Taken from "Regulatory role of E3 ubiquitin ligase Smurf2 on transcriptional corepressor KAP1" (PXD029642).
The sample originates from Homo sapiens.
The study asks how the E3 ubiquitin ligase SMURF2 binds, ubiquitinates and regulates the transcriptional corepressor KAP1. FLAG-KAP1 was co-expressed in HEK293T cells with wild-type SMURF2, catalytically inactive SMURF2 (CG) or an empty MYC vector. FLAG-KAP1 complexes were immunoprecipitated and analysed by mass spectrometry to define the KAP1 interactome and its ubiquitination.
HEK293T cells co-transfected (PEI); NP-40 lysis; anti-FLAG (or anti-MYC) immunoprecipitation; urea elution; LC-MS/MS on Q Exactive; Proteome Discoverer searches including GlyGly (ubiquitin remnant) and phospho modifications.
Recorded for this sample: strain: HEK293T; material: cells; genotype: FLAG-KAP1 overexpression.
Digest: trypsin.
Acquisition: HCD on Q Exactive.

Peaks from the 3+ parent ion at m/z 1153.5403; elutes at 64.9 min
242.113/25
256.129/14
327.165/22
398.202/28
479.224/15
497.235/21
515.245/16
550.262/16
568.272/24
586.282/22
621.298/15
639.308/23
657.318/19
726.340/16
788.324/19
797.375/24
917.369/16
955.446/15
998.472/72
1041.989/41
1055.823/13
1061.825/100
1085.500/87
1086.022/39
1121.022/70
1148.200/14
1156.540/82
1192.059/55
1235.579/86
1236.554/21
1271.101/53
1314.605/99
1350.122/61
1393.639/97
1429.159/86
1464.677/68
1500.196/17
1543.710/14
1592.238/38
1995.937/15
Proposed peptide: not identified
Measured neutral mass: 3457.599 Da